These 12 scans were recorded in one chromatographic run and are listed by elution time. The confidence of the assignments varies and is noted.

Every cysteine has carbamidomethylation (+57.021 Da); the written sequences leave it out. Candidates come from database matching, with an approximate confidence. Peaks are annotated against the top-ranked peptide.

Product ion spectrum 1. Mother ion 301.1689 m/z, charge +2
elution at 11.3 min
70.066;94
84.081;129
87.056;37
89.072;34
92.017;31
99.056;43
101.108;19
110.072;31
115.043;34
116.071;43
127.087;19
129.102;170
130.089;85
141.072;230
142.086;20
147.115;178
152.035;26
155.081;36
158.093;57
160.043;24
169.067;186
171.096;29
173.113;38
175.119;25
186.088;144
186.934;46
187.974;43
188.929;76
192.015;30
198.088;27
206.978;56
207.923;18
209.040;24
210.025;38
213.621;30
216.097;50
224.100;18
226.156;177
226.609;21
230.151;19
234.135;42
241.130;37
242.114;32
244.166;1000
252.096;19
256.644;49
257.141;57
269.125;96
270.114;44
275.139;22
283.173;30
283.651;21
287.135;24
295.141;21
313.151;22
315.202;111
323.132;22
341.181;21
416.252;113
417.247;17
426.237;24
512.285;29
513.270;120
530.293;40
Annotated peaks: nothing assigned
Best hit: unassigned

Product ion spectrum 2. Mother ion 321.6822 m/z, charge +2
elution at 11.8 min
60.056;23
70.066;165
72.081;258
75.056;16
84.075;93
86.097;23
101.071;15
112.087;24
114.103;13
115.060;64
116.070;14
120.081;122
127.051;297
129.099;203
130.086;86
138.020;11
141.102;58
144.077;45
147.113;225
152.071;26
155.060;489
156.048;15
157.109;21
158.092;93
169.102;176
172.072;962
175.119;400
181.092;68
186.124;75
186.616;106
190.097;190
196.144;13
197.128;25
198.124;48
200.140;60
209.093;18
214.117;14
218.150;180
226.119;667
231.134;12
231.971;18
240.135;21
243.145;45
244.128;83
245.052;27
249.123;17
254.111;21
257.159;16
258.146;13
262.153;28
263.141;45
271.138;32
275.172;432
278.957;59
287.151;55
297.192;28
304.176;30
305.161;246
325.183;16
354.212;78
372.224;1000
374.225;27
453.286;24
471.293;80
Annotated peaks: 147.113 -> y_1 | 218.150 -> y_2 | 275.172 -> y_3 | 372.224 -> y_4 | 186.616 -> y_4^2+ | 471.293 -> y_5 | 172.072 -> b_2 | 271.138 -> b_3 | 130.086 -> y_1-NH3 | 200.140 -> y_2-H2O | 257.159 -> y_3-H2O | 258.146 -> y_3-NH3 | 354.212 -> y_4-H2O | 254.111 -> b_3-NH3 | 144.077 -> a_2 | 243.145 -> a_3 | 186.124 -> int NV-CO | 197.128 -> int VP | 214.117 -> int NV | 226.119 -> int PGA | 70.066 -> P immonium | 72.081 -> V immonium
Best hit: GNVPGAK (prob. 70%)

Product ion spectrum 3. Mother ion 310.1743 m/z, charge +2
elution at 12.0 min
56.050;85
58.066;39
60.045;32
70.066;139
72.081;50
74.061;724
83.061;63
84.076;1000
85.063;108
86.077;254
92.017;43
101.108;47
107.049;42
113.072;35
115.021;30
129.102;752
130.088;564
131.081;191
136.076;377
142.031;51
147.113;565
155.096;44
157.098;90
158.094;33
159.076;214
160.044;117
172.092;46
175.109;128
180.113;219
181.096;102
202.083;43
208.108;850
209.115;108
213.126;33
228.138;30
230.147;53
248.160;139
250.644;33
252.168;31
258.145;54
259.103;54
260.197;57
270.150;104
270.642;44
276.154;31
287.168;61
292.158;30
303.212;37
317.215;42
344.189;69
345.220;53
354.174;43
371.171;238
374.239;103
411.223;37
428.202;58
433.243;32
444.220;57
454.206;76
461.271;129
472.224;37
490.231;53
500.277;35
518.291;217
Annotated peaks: 147.113 -> y_1 | 260.197 -> y_2 | 317.215 -> y_3 | 374.239 -> y_4 | 461.271 -> y_5 | 518.291 -> y_6 | 159.076 -> b_2 | 129.102 -> y_1-H2O | 130.088 -> y_1-NH3 | 500.277 -> y_6-H2O | 250.644 -> y_6-H2O^2+ | 74.061 -> a_1 | 131.081 -> a_2 | 202.083 -> int GSG | 259.103 -> int GSGG | 60.045 -> S immonium | 101.108 -> K immonium
Best hit: TGSGGLK (prob. 95%)
Elemental formula: C25H46N8O10
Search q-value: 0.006
Taxon: Streptococcus pneumoniae
Residues whose order the peaks leave open: none

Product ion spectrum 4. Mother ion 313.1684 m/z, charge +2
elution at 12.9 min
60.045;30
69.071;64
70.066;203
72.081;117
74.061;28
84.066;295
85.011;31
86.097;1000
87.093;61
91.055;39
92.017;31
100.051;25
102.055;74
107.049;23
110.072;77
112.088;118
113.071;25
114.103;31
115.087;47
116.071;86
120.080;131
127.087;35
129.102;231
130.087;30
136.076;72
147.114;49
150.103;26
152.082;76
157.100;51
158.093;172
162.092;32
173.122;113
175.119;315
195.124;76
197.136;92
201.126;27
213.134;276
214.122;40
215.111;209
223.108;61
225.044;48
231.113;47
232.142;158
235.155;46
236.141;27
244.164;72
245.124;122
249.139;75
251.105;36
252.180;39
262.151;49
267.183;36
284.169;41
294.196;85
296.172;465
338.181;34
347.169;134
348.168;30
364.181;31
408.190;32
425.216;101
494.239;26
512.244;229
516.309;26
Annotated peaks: nothing assigned
Best hit: unknown

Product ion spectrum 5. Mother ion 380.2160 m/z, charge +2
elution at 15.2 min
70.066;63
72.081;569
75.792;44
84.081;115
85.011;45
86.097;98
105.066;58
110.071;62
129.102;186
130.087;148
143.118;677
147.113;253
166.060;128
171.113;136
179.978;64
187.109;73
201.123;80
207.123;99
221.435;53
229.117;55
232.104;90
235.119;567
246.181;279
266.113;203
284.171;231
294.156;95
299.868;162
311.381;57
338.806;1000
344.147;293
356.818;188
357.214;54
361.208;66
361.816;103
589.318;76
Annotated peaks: 147.113 -> y_1 | 246.181 -> y_2 | 361.208 -> y_3 | 589.318 -> y_5 | 171.113 -> b_2 | 129.102 -> y_1-H2O | 130.087 -> y_1-NH3 | 143.118 -> a_2 | 344.147 -> int VED | 72.081 -> V immonium | 84.081 -> K-NH3 immonium
Best hit: AVVEDVK (prob. 65%)

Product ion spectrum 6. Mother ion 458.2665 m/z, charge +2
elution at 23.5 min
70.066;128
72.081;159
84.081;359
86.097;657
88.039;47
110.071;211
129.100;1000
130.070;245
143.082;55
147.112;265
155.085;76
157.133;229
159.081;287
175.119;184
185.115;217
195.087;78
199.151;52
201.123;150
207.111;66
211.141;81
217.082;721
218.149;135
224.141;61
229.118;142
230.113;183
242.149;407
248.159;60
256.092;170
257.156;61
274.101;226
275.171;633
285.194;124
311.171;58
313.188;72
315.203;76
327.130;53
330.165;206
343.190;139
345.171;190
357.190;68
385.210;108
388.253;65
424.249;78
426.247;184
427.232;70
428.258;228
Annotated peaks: nothing assigned
Best hit: no peptide assigned

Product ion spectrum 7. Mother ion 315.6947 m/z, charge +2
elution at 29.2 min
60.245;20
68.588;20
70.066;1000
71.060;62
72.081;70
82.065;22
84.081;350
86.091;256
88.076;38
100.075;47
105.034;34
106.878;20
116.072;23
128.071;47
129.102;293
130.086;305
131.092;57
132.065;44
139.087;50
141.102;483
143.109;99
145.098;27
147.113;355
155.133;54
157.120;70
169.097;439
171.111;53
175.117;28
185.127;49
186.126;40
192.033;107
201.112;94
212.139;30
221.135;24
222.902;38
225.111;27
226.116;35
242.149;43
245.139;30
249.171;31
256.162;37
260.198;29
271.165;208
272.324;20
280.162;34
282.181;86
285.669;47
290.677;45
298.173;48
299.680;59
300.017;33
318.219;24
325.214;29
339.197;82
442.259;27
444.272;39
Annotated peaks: nothing assigned
Best hit: not identified

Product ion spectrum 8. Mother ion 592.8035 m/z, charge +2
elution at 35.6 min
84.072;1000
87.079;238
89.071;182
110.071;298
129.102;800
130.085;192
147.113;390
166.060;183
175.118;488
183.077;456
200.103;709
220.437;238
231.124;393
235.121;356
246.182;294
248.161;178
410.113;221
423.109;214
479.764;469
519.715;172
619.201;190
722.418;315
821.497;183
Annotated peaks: nothing assigned
Best hit: no confident match

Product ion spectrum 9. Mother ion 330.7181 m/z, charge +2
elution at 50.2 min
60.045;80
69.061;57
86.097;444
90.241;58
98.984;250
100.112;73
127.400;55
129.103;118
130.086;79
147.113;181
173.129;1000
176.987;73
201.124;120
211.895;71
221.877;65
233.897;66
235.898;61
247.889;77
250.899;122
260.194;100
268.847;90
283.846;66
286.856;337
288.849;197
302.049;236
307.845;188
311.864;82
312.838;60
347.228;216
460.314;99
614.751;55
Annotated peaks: nothing assigned
Best hit: not identified

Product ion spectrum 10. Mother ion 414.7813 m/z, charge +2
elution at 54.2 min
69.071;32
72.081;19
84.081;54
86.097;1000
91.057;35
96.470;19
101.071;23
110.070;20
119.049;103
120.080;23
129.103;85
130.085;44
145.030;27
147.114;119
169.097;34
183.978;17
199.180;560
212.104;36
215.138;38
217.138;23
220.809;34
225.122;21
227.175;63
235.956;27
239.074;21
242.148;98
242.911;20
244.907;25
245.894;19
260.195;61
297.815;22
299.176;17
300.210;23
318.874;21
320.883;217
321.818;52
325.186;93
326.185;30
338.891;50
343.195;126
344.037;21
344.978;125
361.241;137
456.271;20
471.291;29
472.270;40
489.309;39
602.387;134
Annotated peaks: 147.114 -> y_1 | 260.195 -> y_2 | 361.241 -> y_3 | 489.309 -> y_4 | 602.387 -> y_5 | 227.175 -> b_2 | 129.103 -> y_1-H2O | 130.085 -> y_1-NH3 | 471.291 -> y_4-H2O | 472.270 -> y_4-NH3 | 199.180 -> a_2 | 215.138 -> int TL | 242.148 -> int IQ | 325.186 -> int IQT-H2O | 343.195 -> int IQT | 84.081 -> K-NH3 immonium | 86.097 -> L/I immonium | 101.071 -> Q immonium
Best hit: LIIQTLK (prob. 85%)
Elemental formula: C39H73N9O10
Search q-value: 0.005
Taxon: Streptococcus pneumoniae
Residues whose order the peaks leave open: none

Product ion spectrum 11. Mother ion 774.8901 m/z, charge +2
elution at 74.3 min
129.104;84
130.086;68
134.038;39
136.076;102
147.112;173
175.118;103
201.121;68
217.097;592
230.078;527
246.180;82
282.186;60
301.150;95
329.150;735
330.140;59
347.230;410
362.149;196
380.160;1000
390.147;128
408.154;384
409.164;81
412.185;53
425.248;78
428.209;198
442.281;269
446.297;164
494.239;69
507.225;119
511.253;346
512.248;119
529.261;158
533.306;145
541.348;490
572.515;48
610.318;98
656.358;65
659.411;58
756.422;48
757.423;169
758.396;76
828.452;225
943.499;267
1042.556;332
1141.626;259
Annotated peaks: nothing assigned
Best hit: not identified

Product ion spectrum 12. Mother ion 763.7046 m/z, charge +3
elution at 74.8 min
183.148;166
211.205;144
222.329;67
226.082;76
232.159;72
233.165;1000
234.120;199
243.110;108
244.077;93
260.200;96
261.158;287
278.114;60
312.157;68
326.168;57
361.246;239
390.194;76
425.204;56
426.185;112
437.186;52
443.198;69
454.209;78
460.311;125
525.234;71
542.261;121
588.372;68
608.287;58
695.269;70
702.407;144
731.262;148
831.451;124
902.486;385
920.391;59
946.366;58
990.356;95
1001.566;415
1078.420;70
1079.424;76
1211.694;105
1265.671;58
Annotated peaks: nothing assigned
Best hit: unidentified

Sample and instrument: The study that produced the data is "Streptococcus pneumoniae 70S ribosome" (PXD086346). The sample analysed here came from Streptococcus pneumoniae TIGR4. Experimental condition: strain: TIGR4; material: purified 70S ribosome; genotype: wild type; extract: in-gel trypsin digest, three gel slices. Digestion was done with trypsin. The mass spectrometer was Q Exactive HF.